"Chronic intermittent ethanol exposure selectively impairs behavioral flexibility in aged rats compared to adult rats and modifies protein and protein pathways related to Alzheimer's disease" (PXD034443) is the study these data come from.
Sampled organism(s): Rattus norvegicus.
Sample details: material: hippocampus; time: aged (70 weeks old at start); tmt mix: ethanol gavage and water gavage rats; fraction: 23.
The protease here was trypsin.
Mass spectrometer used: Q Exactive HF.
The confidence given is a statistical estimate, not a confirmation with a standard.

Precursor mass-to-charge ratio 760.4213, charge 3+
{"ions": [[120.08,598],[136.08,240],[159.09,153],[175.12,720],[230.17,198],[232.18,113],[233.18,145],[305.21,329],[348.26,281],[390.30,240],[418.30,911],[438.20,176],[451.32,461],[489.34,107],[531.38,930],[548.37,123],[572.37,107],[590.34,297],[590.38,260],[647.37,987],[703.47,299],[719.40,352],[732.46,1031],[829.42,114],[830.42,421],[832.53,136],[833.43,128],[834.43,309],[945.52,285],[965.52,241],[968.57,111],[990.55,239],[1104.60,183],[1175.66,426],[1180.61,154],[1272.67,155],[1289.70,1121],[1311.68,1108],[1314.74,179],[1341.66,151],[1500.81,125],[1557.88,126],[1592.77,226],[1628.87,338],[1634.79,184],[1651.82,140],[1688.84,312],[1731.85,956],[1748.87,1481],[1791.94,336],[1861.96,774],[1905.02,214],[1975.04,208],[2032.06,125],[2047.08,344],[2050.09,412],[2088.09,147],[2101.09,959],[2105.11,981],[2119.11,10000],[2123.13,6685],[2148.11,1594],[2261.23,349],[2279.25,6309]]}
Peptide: [+304.2071]-LLPPQDNPLWQYLLSR + a sodium ion in place of a proton (+21.982 Da) (site open)
Posterior probability: 90%
Identified fragments: 175.12 -> y1; 965.52 -> y7; 1175.66 -> y9; 1289.70 -> y10; 1651.82 -> y13; 1748.87 -> y14; 1861.96 -> y15; 418.30 -> b1; 531.38 -> b2; 990.55 -> b6; 1104.60 -> b7; 1314.74 -> b9; 1500.81 -> b10; 1628.87 -> b11; 1791.94 -> b12; 1905.02 -> b13; 1272.67 -> y10-NH3; 1634.79 -> y13-NH3; 1731.85 -> y14-NH3; 390.30 -> a1; 2279.25 -> prec; 136.08 -> imm. Y; 159.09 -> imm. W; 305.21 -> tag ion